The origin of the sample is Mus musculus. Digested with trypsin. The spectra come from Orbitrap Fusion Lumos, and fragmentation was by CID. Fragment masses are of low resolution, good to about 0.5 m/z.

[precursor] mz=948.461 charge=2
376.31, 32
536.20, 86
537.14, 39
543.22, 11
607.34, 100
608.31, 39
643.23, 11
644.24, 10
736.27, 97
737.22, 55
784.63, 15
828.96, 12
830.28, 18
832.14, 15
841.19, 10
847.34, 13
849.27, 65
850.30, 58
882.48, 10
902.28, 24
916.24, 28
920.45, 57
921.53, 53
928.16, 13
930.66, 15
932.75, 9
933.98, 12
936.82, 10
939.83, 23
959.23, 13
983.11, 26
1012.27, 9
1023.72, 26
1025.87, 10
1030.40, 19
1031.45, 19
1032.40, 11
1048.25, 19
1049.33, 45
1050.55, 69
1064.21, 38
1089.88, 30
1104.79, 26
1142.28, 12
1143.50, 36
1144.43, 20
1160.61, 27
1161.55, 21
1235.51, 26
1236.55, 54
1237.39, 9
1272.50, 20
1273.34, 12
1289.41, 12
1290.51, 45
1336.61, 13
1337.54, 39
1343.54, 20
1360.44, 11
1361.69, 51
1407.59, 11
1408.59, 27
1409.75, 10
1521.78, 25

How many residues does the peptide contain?
14 residues in total.

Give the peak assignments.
{"y1": 376.31, "y2": 536.20, "y3": 607.34, "y4": 736.27, "y5": 849.27, "y6": 920.45, "y7": 1049.33, "y8": 1235.51, "y9": 1336.61, "y10": 1407.59, "y11²⁺": 784.63, "y12²⁺": 841.19, "b7": 847.34, "b10": 1160.61, "b11": 1289.41, "b12": 1360.44, "b5-NH3": 543.22, "b6-H2O": 643.23, "b7-NH3": 830.28, "b8-NH3": 959.23, "b9-NH3": 1030.40, "b11-NH3": 1272.50, "b12-NH3": 1343.54, "y2+i": 537.14, "y3+i": 608.31, "y4+i": 737.22, "b10+i": 1161.55, "b11-NH3+i": 1273.34}

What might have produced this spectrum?
- TNLC(cam)ATWEALEAC(cam)K(tmt), almost certain

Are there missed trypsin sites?
Zero.

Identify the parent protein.
Aldo-keto reductase family 1 member D1 (Akr1d1, Q8VCX1), residues 144 to 157.